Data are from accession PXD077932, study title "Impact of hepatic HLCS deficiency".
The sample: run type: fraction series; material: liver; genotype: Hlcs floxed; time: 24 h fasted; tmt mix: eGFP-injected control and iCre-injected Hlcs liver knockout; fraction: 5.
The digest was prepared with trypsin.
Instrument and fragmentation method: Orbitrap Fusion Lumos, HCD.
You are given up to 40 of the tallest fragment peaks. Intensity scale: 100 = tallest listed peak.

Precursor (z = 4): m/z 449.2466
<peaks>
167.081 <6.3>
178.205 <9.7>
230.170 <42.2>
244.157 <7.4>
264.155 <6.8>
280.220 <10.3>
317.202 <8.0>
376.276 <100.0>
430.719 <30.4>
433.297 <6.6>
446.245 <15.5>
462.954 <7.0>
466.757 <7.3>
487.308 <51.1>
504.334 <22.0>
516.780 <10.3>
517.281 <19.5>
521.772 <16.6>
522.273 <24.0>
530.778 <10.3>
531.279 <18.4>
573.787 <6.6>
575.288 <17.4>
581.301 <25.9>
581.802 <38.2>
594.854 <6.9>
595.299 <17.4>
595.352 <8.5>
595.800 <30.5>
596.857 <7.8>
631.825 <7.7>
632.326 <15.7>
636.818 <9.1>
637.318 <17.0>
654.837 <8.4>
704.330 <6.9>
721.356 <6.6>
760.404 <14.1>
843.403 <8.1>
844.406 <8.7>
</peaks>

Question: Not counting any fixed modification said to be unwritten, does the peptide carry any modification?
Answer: Yes. Modification list: a TMT 6/10/11-plex tag on the N-terminus and a TMT 6/10/11-plex tag on K11.

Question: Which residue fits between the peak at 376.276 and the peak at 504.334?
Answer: The gap amounts to 128.058; the matching residue is glutamine (Q) at residue mass 128.059.

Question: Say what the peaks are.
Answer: 376.28 y1, 504.33 y2, 317.20 b1, 446.25 b2, 575.29 b3, 704.33 b4, 430.72 b5++, 530.78 b7++, 595.30 b8++, 487.31 y2-NH3, 244.16 y2-NH3++, 843.40 b5-NH3, 521.77 b7-H2O++, 636.82 b9-H2O++, 230.17 whole tag, 844.41 b5-NH3 M+1

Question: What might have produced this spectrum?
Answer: (tmt)-SEEERVTETQK(tmt)
Confidence: near certain, 99%